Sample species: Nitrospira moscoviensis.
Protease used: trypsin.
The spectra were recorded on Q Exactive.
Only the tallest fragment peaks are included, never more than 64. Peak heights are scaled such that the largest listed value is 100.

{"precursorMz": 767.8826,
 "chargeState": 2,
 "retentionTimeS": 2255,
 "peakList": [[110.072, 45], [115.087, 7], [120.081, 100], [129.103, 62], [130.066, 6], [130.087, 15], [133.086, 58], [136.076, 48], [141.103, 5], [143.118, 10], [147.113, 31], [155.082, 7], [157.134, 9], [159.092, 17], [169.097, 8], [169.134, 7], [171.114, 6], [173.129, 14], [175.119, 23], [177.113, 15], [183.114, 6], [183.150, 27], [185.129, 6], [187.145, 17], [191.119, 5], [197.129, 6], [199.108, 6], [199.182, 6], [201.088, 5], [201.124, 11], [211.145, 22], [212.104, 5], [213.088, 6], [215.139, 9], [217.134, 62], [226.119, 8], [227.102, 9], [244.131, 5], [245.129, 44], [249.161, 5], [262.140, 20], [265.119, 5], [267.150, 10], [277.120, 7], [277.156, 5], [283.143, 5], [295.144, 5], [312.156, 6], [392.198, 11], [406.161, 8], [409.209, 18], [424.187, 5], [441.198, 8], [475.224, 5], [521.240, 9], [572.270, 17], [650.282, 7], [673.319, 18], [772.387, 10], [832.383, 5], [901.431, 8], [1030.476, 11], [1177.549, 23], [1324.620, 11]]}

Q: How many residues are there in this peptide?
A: Residue count: 12.

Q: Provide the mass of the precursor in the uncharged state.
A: The calculation (m/z − 1.00728) × 2 returns 1533.751 Da.

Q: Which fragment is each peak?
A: 147.11 -> y1 +K, 262.14 -> y2 +D, 409.21 -> y3 +F, 572.27 -> y4 +Y, 673.32 -> y5 +T, 772.39 -> y6 +V, 901.43 -> y7 +E, 1030.48 -> y8 +E, 1177.55 -> y9 +F, 1324.62 -> y10 +F, 211.15 -> b2 +IP, 129.10 -> y1-H2O, 130.09 -> y1-NH3, 244.13 -> y2-H2O, 183.15 -> a2, 392.20 -> int(PFF), 406.16 -> int(FEE), 424.19 -> int(FFE), 521.24 -> int(PFFE), 650.28 -> int(PFFEE), 120.08 -> imm. F, 136.08 -> imm. Y

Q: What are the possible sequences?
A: IPFFEEVTYFDK, firm

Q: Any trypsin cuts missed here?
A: None were missed.

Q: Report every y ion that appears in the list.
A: y1, y2, y3, y4, y5, y6, y7, y8, y9 and y10.